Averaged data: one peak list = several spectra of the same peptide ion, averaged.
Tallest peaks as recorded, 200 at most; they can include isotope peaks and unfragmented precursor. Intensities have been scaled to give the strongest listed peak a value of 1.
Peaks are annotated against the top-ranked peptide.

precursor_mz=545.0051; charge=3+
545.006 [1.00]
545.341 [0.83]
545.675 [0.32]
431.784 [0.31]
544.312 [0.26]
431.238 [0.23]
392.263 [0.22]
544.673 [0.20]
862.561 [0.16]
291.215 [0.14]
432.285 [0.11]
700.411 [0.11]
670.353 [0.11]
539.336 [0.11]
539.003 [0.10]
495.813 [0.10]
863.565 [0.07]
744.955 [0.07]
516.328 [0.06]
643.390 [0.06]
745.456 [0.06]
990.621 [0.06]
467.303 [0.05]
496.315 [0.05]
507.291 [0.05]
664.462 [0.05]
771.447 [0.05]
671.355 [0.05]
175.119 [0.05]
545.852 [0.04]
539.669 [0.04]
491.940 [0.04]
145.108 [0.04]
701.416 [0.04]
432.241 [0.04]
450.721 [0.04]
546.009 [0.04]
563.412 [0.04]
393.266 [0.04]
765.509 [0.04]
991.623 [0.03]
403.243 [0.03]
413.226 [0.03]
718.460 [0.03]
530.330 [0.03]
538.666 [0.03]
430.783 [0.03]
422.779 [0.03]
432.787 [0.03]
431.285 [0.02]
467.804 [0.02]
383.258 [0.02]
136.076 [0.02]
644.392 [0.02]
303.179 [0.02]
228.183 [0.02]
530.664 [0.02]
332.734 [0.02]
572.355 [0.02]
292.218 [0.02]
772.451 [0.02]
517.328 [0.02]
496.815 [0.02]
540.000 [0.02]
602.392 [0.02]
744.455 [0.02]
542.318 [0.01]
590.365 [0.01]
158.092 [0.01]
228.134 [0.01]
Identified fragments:
291.22: y1
563.41: y2
664.46: y3
332.73: y3++
765.51: y4
383.26: y4++
862.56: y5
431.78: y5++
467.30: y6++
990.62: y7
495.81: y7++
303.18: b2
431.24: b3
643.39: b5
700.41: b6
771.45: b7
422.78: y5-H2O++
413.23: b3-H2O
403.24: a3
539.00: prec-H2O+++
545.01: prec+++
228.13: VGA internal
572.36: PTTK[iTRAQ4plex] internal
145.11: whole tag
292.22: y1 isotope
432.24: b3 isotope
432.29: y5++ isotope
432.79: y5++ 2nd isotope
467.80: y6++ isotope
496.32: y7++ isotope
496.82: y7++ 2nd isotope
539.34: prec-H2O+++ isotope
539.67: prec-H2O+++ 2nd isotope
540.00: prec-H2O+++ 3rd isotope
545.34: prec+++ isotope
545.68: prec+++ 2nd isotope
546.01: prec+++ 3rd isotope
644.39: b5 isotope
701.42: b6 isotope
772.45: b7 isotope
863.57: y5 isotope
991.62: y7 isotope
Candidate: [iTRAQ4plex]-GTQIVGAPTTK[iTRAQ4plex]K[iTRAQ4plex] (0.99)
Modified residues: an iTRAQ 4-plex tag on the N-terminus, an iTRAQ 4-plex tag on K11 and an iTRAQ 4-plex tag on K12; Formula: C64[13C]9H129N18[15N]3O20; Calculated monoisotopic mass: 1631.9936 Da

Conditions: The sample derives from Plasmodium falciparum. Fragmentation method: HCD.